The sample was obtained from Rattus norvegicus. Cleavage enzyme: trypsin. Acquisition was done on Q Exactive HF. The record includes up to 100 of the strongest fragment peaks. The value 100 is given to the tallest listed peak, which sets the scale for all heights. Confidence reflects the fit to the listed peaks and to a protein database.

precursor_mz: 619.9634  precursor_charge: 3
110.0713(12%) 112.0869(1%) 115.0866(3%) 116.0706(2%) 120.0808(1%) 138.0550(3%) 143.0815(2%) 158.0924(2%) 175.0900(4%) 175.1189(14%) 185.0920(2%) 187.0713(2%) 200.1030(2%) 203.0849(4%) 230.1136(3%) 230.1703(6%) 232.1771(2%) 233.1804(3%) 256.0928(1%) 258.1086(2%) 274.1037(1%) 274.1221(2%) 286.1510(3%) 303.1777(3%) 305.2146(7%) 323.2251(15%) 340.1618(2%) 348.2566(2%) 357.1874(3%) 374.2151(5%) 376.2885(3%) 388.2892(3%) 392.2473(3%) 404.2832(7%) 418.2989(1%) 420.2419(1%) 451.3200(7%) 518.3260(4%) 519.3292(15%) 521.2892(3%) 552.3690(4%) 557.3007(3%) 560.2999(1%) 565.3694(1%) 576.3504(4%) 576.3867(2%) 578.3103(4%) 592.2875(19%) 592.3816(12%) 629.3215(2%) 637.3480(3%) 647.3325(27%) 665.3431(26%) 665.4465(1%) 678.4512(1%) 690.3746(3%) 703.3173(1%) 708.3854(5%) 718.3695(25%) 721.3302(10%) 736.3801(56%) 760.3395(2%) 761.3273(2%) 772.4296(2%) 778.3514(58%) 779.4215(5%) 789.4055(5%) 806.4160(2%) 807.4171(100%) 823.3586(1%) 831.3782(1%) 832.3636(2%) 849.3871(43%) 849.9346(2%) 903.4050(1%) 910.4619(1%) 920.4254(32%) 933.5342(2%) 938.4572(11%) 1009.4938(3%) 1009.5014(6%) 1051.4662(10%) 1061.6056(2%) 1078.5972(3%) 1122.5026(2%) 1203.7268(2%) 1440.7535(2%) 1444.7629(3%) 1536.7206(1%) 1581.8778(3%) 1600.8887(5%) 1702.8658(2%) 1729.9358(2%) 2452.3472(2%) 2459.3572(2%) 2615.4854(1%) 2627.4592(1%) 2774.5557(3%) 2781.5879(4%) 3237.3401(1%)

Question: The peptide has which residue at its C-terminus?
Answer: That is arginine (R).

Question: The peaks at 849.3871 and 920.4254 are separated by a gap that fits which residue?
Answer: Peak-to-peak difference 71.0383; matches alanine (A), residue mass 71.0371.

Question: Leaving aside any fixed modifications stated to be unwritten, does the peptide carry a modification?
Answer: Yes, it is modified: a TMTpro tag on the N-terminus.

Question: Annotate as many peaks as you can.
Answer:
* 175.1189 = y_1
* 303.1777 = y_2
* 374.2151 = y_3
* 592.2875 = y_5
* 721.3302 = y_6
* 778.3514 = y_7
* 849.3871 = y_8
* 920.4254 = y_9
* 1051.4662 = y_10
* 1122.5026 = y_11
* 392.2473 = b_1
* 521.2892 = b_2
* 578.3103 = b_3
* 665.3431 = b_4
* 736.3801 = b_5
* 807.4171 = b_6
* 938.4572 = b_7
* 1009.4938 = b_8
* 158.0924 = y_1-17
* 286.1510 = y_2-17
* 357.1874 = y_3-17
* 703.3173 = y_6-18
* 760.3395 = y_7-18
* 761.3273 = y_7-17
* 831.3782 = y_8-18
* 832.3636 = y_8-17
* 903.4050 = y_9-17
* 560.2999 = b_3-18
* 647.3325 = b_4-18
* 718.3695 = b_5-18
* 789.4055 = b_6-18
* 637.3480 = a_4
* 708.3854 = a_5
* 779.4215 = a_6
* 910.4619 = a_7
* 115.0866 = AA-28 internal
* 143.0815 = AA internal
* 175.0900 = AM-28 internal
* 187.0713 = EG internal
* 200.1030 = AQ internal
* 203.0849 = AM internal
* 230.1136 = SAA internal
* 256.0928 = EGS-18 internal
* 258.1086 = AGE internal
* 274.1037 = EGS internal
* 274.1221 = AAM internal
* 112.0869 = imm R-17
* 305.2146 = whole tag

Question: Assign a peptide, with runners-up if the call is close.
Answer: (+304.21)-SEGSAAMAAGESMAQR (99%)